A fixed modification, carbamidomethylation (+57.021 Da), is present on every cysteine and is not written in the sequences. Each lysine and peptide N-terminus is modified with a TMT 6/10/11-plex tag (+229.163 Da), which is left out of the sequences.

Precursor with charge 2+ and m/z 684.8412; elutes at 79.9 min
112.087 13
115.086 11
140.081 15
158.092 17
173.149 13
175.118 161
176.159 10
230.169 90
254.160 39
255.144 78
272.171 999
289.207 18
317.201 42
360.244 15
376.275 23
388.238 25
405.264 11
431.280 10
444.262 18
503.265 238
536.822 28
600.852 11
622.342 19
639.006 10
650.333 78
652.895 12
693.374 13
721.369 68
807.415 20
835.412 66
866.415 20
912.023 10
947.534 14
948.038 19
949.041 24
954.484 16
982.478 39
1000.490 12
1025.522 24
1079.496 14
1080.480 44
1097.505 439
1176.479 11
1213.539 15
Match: SADFANFDPR, 99%
PTMs: only the fixed ones; Chemical formula: C58[13C]4H90N15[15N]O19; Theoretical neutral mass: 1367.6673 Da; Intensity explained: 89%; Cleavages seen: 9 of 9; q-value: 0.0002; Protein match: Carbonic anhydrase (CA2, A0ABI7XXQ5); Location: 175-184; Measured neutral mass: 1367.668 Da; Stretches of unproven order: none
Peak assignments: 175.12 y1 | 272.17 y2 | 866.42 y7 | 317.20 b1 | 388.24 b2 | 503.27 b3 | 650.33 b4 | 721.37 b5 | 835.41 b6 | 982.48 b7 | 1097.51 b8 | 158.09 y1-NH3 | 254.16 y2-H2O | 255.14 y2-NH3 | 1079.50 b8-H2O | 1080.48 b8-NH3 | 289.21 a1 | 360.24 a2 | 622.34 a4 | 693.37 a5 | 807.42 a6 | 954.48 a7 | 112.09 imm(R-NH3) | 230.17 cleaved tag

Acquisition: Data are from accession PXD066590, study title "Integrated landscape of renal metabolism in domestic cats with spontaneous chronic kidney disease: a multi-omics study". Material from Felis catus was analysed. The sample: material: kidney cortex. Protein cleavage by trypsin. Instrument: Orbitrap Fusion Lumos.